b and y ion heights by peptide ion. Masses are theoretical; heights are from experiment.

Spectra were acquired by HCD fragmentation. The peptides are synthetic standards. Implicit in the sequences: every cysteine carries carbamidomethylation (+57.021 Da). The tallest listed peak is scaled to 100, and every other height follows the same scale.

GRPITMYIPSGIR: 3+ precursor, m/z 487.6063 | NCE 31
-----
173.116; 11 (y3 2+)
175.119; 21 (y1)
214.130; 3 (b2)
265.158; 19 (y5 2+)
288.203; 7 (y2)
328.681; 2 (b6 2+)
345.224; 5 (y3)
410.213; 6 (b7 2+)
424.267; 2 (b4)
432.257; 15 (y4)
466.755; 2 (b8 2+)
525.314; 5 (b5)
529.309; 100 (y5)
558.797; 1 (b10 2+)
642.393; 5 (y6)
656.355; 21 (b6)
805.457; 4 (y7)
819.418; 34 (b7)
932.502; 8 (b8)
936.497; 1 (y8)
-----

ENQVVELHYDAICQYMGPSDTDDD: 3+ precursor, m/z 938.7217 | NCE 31
-----
134.045; 17 (y1)
244.093; 23 (b2)
249.072; 50 (y2)
364.099; 11 (y3)
372.151; 34 (b3)
465.146; 8 (y4)
471.220; 79 (b4)
570.288; 7 (b5)
580.173; 7 (y5)
614.286; 22 (b10 2+)
649.804; 15 (b11 2+)
667.205; 2 (y6)
699.331; 18 (b6)
706.346; 1 (b12 2+)
764.258; 54 (y7)
821.280; 100 (y8)
850.391; 21 (b14 2+)
931.923; 14 (b15 2+)
949.474; 11 (b8)
952.320; 12 (y9)
997.443; 18 (b16 2+)
1112.537; 3 (b9)
1115.383; 8 (y10)
1122.938; 4 (y19 2+)
1227.564; 11 (b10)
1298.601; 7 (b11)
1411.685; 23 (b12)
1571.716; 6 (b13)
1862.838; 3 (b15)
-----

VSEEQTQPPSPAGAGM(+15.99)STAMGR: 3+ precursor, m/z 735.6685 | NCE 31
-----
175.119; 9 (y1)
187.108; 3 (b2)
232.140; 2 (y2)
316.150; 2 (b3)
363.181; 2 (y3)
385.170; 4 (y7 2+)
445.193; 5 (b4)
535.266; 3 (y5)
561.755; 42 (y12 2+)
573.251; 4 (b5)
605.271; 1 (y13 2+)
622.298; 6 (y6)
653.798; 2 (y14 2+)
674.299; 5 (b6)
702.324; 100 (y15 2+)
769.333; 1 (y7)
802.358; 15 (b7)
826.355; 4 (y8)
899.411; 3 (b8)
954.413; 4 (y10)
1025.450; 3 (y11)
1083.495; 3 (b10)
1122.503; 10 (y12)
1209.535; 2 (y13)
1251.585; 1 (b12)
1306.588; 1 (y14)
1308.607; 6 (b13)
1403.641; 1 (y15)
-----

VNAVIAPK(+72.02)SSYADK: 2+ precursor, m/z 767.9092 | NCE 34
-----
147.113; 22 (y1)
214.119; 55 (b2)
262.140; 5 (y2)
285.156; 100 (b3)
333.177; 4 (y3)
384.224; 18 (b4)
484.240; 5 (y8 2+)
496.240; 5 (y4)
497.308; 3 (b5)
583.272; 9 (y5)
670.304; 22 (y6)
870.420; 6 (y7)
967.473; 92 (y8)
1038.510; 60 (y9)
1151.594; 41 (y10)
1250.663; 10 (y11)
1321.700; 7 (y12)
-----

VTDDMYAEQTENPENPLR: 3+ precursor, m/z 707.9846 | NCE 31
-----
175.119; 70 (y1)
201.123; 83 (b2)
288.203; 21 (y2)
314.674; 6 (y5 2+)
316.150; 35 (b3)
363.201; 31 (y6 2+)
385.256; 55 (y3)
420.222; 5 (y7 2+)
431.177; 24 (b4)
499.299; 19 (y4)
562.218; 11 (b5)
628.341; 21 (y5)
663.818; 24 (y11 2+)
699.336; 100 (y12 2+)
725.281; 3 (b6)
725.394; 82 (y6)
780.868; 5 (y13 2+)
839.437; 41 (y7)
925.361; 2 (b8)
961.415; 1 (y16 2+)
1069.527; 36 (y9)
-----

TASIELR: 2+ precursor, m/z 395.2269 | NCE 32
-----
173.092; 43 (b2)
175.119; 44 (y1)
260.124; 4 (b3)
265.668; 1 (y4 2+)
288.203; 21 (y2)
309.184; 2 (y5 2+)
373.208; 2 (b4)
417.246; 20 (y3)
530.330; 15 (y4)
617.362; 100 (y5)
688.399; 8 (y6)
-----

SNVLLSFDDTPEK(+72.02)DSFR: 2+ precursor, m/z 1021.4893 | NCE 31
-----
175.119; 76 (y1)
202.082; 51 (b2)
301.151; 100 (b3)
322.187; 4 (y2)
409.219; 20 (y3)
414.235; 46 (b4)
524.246; 10 (y4)
527.319; 8 (b5)
614.351; 11 (b6)
761.419; 1 (b7)
871.418; 6 (y14 2+)
920.952; 2 (y15 2+)
950.458; 24 (y7)
1051.505; 27 (y8)
1166.532; 9 (y9)
1281.559; 13 (y10)
1428.628; 27 (y11)
1515.660; 56 (y12)
1741.828; 1 (y14)
-----

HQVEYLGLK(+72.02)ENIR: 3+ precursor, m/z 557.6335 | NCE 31
-----
175.119; 33 (y1)
247.622; 1 (b4 2+)
266.125; 28 (b2)
288.203; 9 (y2)
365.193; 14 (b3)
366.206; 36 (y5 2+)
385.695; 1 (b6 2+)
402.246; 30 (y3)
414.206; 5 (b7 2+)
422.748; 12 (y6 2+)
451.259; 3 (y7 2+)
494.236; 46 (b4)
507.801; 1 (y8 2+)
531.289; 84 (y4)
635.327; 1 (b10 2+)
657.299; 75 (b5)
703.388; 2 (y11 2+)
731.405; 100 (y5)
748.891; 1 (b12 2+)
770.383; 11 (b6)
827.405; 41 (b7)
844.489; 24 (y6)
901.510; 73 (y7)
940.489; 12 (b8)
1014.594; 5 (y8)
1140.605; 1 (b9)
1306.700; 1 (y10)
-----

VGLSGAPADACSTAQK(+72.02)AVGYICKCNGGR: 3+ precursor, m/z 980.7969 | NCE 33
-----
157.097; 45 (b2)
175.119; 100 (y1)
232.140; 25 (y2)
357.213; 25 (b4)
1283.598; 17 (y11)
1336.105; 26 (y25 2+)
1386.632; 68 (b15)
1554.752; 27 (y13)
-----

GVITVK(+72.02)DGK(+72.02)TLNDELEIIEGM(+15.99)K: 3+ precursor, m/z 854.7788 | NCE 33
-----
147.113; 44 (y1)
157.097; 24 (b2)
270.181; 29 (b3)
294.148; 18 (y2)
351.170; 90 (y3)
371.229; 46 (b4)
470.297; 25 (b5)
480.212; 83 (y4)
593.296; 100 (y5)
670.413; 15 (b6)
706.380; 53 (y6)
835.423; 78 (y7)
948.507; 43 (y8)
1077.550; 32 (y9)
1192.577; 28 (y10)
1306.620; 38 (y11)
1520.751; 13 (y13)
-----

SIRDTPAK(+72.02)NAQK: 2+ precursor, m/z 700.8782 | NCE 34
-----
147.113; 45 (y1)
201.123; 8 (b2)
275.171; 26 (y2)
346.208; 34 (y3)
357.224; 13 (b3)
371.198; 2 (b7 2+)
414.732; 1 (y7 2+)
460.251; 29 (y4)
471.256; 38 (b8 2+)
472.251; 27 (b4)
528.278; 28 (b9 2+)
563.796; 52 (b10 2+)
573.299; 51 (b5)
600.820; 5 (y10 2+)
627.826; 4 (b11 2+)
660.367; 14 (y5)
670.352; 7 (b6)
731.405; 5 (y6)
741.389; 74 (b7)
828.457; 27 (y7)
929.505; 14 (y8)
941.505; 100 (b8)
1044.532; 11 (y9)
1055.548; 71 (b9)
1126.585; 82 (b10)
1200.633; 3 (y10)
1254.644; 61 (b11)
-----